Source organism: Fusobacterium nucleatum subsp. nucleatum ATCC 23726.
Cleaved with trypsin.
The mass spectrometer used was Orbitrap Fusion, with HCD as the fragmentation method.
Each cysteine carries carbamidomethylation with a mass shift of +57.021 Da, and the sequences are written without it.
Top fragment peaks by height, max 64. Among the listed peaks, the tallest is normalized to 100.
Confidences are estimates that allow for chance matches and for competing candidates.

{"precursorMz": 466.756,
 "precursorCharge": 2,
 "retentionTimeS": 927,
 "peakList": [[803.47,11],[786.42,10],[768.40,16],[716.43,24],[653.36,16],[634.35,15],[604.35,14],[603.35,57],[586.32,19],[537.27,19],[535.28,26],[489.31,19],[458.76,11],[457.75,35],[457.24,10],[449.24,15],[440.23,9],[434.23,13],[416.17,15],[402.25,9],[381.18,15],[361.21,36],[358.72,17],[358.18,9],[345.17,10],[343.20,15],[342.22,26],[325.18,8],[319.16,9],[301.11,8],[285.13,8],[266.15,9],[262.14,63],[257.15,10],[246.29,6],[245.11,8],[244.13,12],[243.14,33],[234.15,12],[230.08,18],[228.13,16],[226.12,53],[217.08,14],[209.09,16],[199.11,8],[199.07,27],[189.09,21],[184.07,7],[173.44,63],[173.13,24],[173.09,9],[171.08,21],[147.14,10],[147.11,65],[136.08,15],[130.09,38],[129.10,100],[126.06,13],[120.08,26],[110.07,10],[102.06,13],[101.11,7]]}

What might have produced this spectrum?
ESLNKVDK
Estimated probability: 0.99

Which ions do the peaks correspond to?
101.11: imm K | 102.06: a1+ | 129.10: y1-H2O+ | 130.09: y1-NH3+ | 147.11: y1+ | 189.09: a2+ | 199.07: b2-H2O+ | 217.08: b2+ | 228.13: internal-LN | 243.14: internal-NK | 244.13: y2-H2O+ | 245.11: y2-NH3+ | 262.14: y2+ | 342.22: internal-NKV | 343.20: y3-H2O+ | 358.72: y6++ | 361.21: y3+ | 457.24: internal-NKVD | 457.75: prec-H2O++ | 489.31: y4+ | 586.32: y5-NH3+ | 603.35: y5+ | 653.36: b6-H2O+ | 716.43: y6+ | 768.40: b7-H2O+ | 786.42: y7-NH3+ | 803.47: y7+